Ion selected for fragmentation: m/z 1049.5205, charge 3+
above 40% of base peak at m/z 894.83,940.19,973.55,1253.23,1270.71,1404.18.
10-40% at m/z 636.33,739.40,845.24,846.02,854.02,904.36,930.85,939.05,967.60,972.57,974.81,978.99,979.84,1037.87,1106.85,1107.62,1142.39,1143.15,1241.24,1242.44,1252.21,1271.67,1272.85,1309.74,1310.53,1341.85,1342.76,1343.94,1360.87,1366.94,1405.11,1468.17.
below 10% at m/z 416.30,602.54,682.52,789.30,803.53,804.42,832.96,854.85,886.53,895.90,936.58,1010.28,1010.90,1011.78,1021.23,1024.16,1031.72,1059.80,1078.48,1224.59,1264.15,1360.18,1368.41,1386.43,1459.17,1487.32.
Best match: LVQSTDGYAGHVIIETVAPNSPAAMADLQR with a sodium ion in place of a proton (+21.982 Da); the site is not settled
P(correct): 90%
Competing matches: n/a
Identified fragments: 1270.71: y12, 1404.18: y27²⁺, 894.83: b17-H2O²⁺ or y17-H2O²⁺, 1271.67: y12 13C, 1309.74: y25²⁺, 845.24: b16-H2O²⁺, 939.05: b18²⁺, 1142.39: y22²⁺, 1106.85: y21²⁺, 1341.85: y13 or b13, 1468.17: y28²⁺, 1252.21: y24²⁺, 854.02: b16²⁺, 972.57: y9, 1360.18: y26²⁺, 1078.48: y20²⁺, 803.53: b15²⁺, 936.58: y27³⁺, 416.30: y3, 1264.15: b25-H2O²⁺, 1059.80: y10, 602.54: y5

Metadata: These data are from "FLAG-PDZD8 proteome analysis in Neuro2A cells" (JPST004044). Sample: Mus musculus. The study identifies proteins that associate with PDZD8 in mouse neuroblastoma Neuro2A cells. FLAG-PDZD8 complexes were immunopurified from cells stably expressing FLAG-PDZD8 or a control vector, and peptides found in the control were subtracted to define PDZD8 interactors. The sample: strain: Neuro2A; material: cells; extract: FLAG immunoprecipitate. Protein cleavage by trypsin. Measured on LTQ Orbitrap. Expect fragment mass errors of up to 0.5 m/z.